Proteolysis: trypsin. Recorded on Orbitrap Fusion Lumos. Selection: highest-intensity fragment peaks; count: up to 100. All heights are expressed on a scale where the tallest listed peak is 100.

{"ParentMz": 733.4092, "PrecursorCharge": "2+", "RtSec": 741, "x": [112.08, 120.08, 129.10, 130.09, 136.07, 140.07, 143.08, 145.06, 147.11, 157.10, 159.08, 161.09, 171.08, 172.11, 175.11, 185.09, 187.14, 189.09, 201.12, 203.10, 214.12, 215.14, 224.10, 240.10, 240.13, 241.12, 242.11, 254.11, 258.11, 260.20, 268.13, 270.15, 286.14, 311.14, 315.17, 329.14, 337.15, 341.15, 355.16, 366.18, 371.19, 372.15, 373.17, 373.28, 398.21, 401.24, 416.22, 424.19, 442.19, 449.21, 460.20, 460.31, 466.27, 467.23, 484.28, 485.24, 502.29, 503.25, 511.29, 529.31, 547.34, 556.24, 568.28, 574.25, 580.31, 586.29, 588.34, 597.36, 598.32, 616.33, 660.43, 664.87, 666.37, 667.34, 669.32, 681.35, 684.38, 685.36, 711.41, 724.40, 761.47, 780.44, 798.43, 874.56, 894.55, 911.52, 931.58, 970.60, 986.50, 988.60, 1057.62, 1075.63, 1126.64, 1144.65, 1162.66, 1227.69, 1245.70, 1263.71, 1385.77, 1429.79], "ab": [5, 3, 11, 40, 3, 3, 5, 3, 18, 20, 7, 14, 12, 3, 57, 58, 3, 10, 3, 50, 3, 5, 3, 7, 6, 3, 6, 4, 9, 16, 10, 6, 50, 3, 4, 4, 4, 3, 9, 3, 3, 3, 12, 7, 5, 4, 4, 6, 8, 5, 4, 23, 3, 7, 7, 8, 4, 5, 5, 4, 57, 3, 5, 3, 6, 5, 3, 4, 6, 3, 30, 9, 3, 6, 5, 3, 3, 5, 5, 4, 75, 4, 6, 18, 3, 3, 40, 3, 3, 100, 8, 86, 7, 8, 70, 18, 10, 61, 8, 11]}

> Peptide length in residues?
15 amino acid residues.

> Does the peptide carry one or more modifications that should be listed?
Modifications to report: none.

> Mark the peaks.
{"147.11": "y1 +K", "260.20": "y2 +L", "373.28": "y3 +L", "460.31": "y4 +S", "547.34": "y5 +S", "660.43": "y6 +I", "761.47": "y7 +T", "874.56": "y8 +L", "931.58": "y9 +G", "988.60": "y10 +G", "1075.63": "y11 +S", "1162.66": "y12 +S", "1263.71": "y13 +T", "203.10": "b2 +TT", "129.10": "y1-H2O", "130.09": "y1-NH3", "970.60": "y10-H2O", "1057.62": "y11-H2O", "529.31": "y11-H2O^2+", "1144.65": "y12-H2O", "1245.70": "y13-H2O", "185.09": "b2-H2O", "286.14": "b3-H2O", "373.17": "b4-H2O", "460.20": "b5-H2O", "574.25": "b7-H2O", "175.11": "a2", "724.40": "p-H2O^2+", "145.06": "int. SG", "161.09": "int. TS-CO", "171.08": "int. TS-H2O", "187.14": "int. LT-CO", "189.09": "int. TS", "201.12": "int. IS", "215.14": "int. LT", "315.17": "int. SGGL", "401.24": "int. ISSL"}

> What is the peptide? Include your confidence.
TTTSSGGLTISSLLK
Match probability: 0.99
Lower-ranked matches: none in contention

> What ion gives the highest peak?
The peak at m/z 988.60 belongs to y10, i.e. the last 10 residues (GGLTISSLLK), charge 1+.

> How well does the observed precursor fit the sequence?
The computed m/z is 733.4090; the error is therefore +0.2 ppm.

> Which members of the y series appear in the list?
y1, y2, y3, y4, y5, y6, y7, y8, y9, y10, y11, y12 and y13.